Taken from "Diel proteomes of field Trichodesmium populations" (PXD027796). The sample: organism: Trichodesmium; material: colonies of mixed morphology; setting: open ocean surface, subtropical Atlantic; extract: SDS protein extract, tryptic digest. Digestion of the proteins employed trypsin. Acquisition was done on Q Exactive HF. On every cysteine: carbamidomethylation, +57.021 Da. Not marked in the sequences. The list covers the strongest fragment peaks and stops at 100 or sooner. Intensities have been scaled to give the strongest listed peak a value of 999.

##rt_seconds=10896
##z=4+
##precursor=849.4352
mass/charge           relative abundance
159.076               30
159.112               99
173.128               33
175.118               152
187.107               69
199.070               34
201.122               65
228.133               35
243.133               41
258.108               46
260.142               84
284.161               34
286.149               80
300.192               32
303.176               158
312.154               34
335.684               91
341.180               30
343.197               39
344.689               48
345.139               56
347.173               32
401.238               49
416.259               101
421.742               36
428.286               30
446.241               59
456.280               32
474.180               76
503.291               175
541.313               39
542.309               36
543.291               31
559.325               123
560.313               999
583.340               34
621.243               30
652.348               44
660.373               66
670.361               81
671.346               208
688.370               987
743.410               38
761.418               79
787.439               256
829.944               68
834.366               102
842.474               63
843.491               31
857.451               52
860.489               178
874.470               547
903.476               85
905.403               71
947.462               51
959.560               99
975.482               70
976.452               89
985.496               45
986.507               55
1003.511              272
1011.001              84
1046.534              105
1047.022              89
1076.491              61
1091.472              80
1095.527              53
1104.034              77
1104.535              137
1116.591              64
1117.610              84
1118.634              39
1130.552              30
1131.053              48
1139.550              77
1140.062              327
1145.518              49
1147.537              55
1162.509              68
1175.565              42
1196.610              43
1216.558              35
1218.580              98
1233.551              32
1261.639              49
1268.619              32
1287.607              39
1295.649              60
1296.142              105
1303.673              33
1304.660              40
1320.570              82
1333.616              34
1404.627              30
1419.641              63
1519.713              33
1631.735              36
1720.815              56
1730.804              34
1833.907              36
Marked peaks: 159.076 internal-AS, 159.112 internal-SV-CO, 173.128 internal-LS-CO, 175.118 y1, 187.107 internal-SV, 201.122 internal-LS, 228.133 internal-VQ, 243.133 internal-LE, 260.142 b2, 286.149 y2-NH3, 300.192 internal-SVL, 303.176 y2, 335.684 y6-H2O^2, 344.689 y6^2, 345.139 internal-ASAD, 347.173 b3, 401.238 internal-VLST, 416.259 y3, 428.286 internal-KSVL, 446.241 b4, 503.291 y4, 541.313 b5-H2O, 543.291 y5-NH3, 559.325 b5, 560.313 y5, 670.361 y6-H2O, 671.346 y6-NH3, 688.370 y6, 787.439 y7, 857.451 y8-NH3, 874.470 y8, 985.496 y9-H2O, 986.507 y9-H2O isotope, 1003.511 y9, 1116.591 y10, 1131.053 b23-H2O^2, 1140.062 b23^2, 1196.610 b24^2, 1295.649 b26-H2O^2, 1296.142 b26-NH3^2
Possible sequences:
  MKSVLSTTVASADLAGRFPSGSDLESVQGSLQR 0.90
Elemental formula: C143H240N42O51S
Calculated mass: 3393.7198 Da
Error: -2.4 ppm
Residues whose order the peaks leave open: M1-K2, S6-D23